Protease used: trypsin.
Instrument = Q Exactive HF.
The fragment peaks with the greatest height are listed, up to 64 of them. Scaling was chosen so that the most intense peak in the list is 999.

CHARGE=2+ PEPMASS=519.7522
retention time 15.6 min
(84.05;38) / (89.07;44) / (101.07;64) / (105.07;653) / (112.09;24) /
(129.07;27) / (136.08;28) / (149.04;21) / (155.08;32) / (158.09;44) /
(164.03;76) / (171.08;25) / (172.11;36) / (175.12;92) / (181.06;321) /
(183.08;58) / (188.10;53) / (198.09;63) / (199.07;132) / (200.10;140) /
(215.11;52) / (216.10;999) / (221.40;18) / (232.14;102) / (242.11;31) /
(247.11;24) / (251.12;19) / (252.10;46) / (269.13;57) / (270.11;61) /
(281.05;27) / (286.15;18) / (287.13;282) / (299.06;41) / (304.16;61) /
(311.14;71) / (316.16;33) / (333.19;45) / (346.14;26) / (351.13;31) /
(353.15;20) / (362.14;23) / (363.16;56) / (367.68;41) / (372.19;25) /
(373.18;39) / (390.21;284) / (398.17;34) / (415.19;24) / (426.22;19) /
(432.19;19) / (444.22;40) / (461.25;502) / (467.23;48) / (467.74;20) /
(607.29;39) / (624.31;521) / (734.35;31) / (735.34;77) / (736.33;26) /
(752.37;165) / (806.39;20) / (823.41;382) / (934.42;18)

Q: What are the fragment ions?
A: y1 +R at 175.12 | y2 +G at 232.14 | y3 +T at 333.19 | y4 +G at 390.21 | y5 +A at 461.25 | y6 +Y at 624.31 | y7 +Q at 752.37 | y8 +A at 823.41 | b2 +SQ at 216.10 | b3 +A at 287.13 | y1-NH3 at 158.09 | y2-NH3 at 215.11 | y3-NH3 at 316.16 | y4-NH3 at 373.18 | y5-NH3 at 444.22 | y6-NH3 at 607.29 | y7-H2O at 734.35 | y7-NH3 at 735.34 | y7-H2O++ at 367.68 | y9-H2O++ at 467.23 | b2-H2O at 198.09 | b2-NH3 at 199.07 | b3-H2O at 269.13 | b3-NH3 at 270.11 | b4-NH3 at 398.17 | a2 at 188.10 | internal-AG at 129.07 | internal-QA-CO at 172.11 | internal-QA at 200.10 | imm. Q-NH3 at 84.05 | imm. Q at 101.07 | imm. R-NH3 at 112.09 | imm. Y at 136.08

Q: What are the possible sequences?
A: {"SQAQYAGTGR": "99%"}

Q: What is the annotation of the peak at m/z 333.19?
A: The peak at m/z 333.19 belongs to y3, i.e. the last 3 residues (TGR), charge 1+.